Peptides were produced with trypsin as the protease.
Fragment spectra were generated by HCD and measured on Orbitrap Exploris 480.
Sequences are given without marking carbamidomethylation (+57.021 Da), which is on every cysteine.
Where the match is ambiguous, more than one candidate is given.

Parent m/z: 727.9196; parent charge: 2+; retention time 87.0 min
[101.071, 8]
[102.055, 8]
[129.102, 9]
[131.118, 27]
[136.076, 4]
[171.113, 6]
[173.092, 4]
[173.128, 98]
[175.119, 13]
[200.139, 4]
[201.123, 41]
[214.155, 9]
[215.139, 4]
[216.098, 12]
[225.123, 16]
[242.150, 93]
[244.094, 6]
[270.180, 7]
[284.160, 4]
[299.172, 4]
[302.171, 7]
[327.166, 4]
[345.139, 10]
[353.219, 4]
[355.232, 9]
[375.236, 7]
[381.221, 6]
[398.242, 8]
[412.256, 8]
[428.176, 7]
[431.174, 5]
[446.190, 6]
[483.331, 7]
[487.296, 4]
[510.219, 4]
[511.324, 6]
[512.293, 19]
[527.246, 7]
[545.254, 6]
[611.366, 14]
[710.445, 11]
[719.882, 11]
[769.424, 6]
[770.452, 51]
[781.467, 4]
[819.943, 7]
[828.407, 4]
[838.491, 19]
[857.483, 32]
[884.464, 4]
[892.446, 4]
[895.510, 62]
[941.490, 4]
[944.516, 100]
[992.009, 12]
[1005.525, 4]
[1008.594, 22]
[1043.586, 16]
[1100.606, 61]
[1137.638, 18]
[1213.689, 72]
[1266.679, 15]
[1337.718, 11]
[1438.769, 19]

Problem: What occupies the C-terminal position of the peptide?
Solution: Arginine, i.e. R.

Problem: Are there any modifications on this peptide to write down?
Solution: No, none to report.

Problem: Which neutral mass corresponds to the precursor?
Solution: From (m/z − 1.00728) × 2 we get 1453.825 Da.

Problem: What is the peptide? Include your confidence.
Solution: LQLGVSSPSVQALR
How sure: high, 99%

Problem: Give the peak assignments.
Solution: 175.119 [y1], 487.296 [y4], 770.452 [y7], 857.483 [y8], 944.516 [y9], 1043.586 [y10], 1100.606 [y11], 1213.689 [y12], 242.150 [b2], 355.232 [b3], 412.256 [b4], 511.324 [b5], 225.123 [b2-NH3], 214.155 [a2], 483.331 [a5], 171.113 [int(LG)], 270.180 [int(LGV)], 284.160 [int(PSV)], 299.172 [int(QLG)], 398.242 [int(QLGV)], 101.071 [imm Q]
Probably mixed in: TVTNETVTAEELGGAVVHTVR [z=3] - 201.123 [b2], 302.171 [b3], 375.236 [y3], 512.293 [y4], 545.254 [b5], 611.366 [y5], 781.467 [y7], 838.491 [y8], 895.510 [y9], 1008.594 [y10], 1137.638 [y11], 1266.679 [y12], 1337.718 [y13], 1438.769 [y14]